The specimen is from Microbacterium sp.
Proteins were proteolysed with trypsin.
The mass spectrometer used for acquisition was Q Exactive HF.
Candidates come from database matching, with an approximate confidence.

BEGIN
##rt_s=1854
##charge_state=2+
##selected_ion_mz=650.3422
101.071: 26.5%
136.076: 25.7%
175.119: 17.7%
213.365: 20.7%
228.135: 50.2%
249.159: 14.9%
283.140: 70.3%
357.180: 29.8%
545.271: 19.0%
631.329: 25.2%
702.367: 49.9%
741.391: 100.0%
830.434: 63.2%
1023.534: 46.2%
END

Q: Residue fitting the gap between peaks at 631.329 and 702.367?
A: The residue matching the gap of 71.038 is alanine (A), residue mass 71.037.

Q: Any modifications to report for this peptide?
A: Negative.

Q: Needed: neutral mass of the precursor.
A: It is 1298.670 Da, since (m/z − 1.00728) × 2 gives that value.

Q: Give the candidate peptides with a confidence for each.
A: LNELQAHFATR
Confidence: very strong, 99%

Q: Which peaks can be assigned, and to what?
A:
| m/z | ion |
|---|---|
| 175.12 | y1 |
| 631.33 | y5 |
| 702.37 | y6 |
| 830.43 | y7 |
| 228.14 | b2 |
| 357.18 | b3 |
| 101.07 | imm. Q |

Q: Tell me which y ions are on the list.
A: y1, y5, y6 and y7.

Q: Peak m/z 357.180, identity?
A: The m/z 357.180 peak is b3, meaning the first 3 residues (LNE), charge 1+.

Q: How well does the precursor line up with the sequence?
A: Theory gives m/z 650.3438; the error is then -2.5 ppm.

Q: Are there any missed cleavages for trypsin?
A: None present.